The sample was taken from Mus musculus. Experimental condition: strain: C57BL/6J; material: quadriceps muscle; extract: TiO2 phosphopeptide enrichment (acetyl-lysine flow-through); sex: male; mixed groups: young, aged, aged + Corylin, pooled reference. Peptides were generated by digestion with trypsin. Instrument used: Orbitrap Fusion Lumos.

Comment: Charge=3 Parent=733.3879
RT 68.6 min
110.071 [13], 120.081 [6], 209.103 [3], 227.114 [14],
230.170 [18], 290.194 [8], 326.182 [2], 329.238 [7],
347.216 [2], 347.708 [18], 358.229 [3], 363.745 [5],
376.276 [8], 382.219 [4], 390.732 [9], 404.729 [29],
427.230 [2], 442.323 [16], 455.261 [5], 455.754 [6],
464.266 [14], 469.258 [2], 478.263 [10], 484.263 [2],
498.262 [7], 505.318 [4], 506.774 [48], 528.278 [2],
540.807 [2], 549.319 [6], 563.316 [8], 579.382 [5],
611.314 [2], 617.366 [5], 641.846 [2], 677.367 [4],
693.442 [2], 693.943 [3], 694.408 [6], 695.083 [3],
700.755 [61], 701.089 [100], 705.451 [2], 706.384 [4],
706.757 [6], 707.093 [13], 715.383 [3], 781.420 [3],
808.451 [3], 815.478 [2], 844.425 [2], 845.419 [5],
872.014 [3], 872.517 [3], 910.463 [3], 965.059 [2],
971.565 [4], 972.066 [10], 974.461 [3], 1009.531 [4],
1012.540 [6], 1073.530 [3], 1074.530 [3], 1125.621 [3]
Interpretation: [+229.1629]-VIHDNFGIVEGLM[+15.9949]TTVHA
Probability: 0.99
PTMs: a TMT 6/10/11-plex tag on the N-terminus and oxidation on M13; Molecular formula: C95[13C]4H157N24[15N]O29S; Mass error: +0.7 ppm; Matched intensity: 47%; Bond coverage: 14 of 17; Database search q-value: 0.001; Stretches of unproven order: G11-M13, H17-A18
Annotation:
110.071,imm H
120.081,imm F
209.103,y2-18
227.114,y2
230.170,tag ion
290.194,b3^2+
326.182,y3
329.238,b1
347.708,b4^2+
404.729,b5^2+
427.230,y4
442.323,b2
469.258,b6-18^2+
478.263,b6^2+
498.262,b7-17^2+
506.774,b7^2+
528.278,y5
563.316,b8^2+
579.382,b3
611.314,y6-64
677.367,b10^2+
694.408,b4
781.420,y8-64
808.451,b5
845.419,y8
910.463,y9-64
974.461,y9
1009.531,y10-64
1012.540,b7
1073.530,y10
1074.530,y10 isotope
1125.621,b8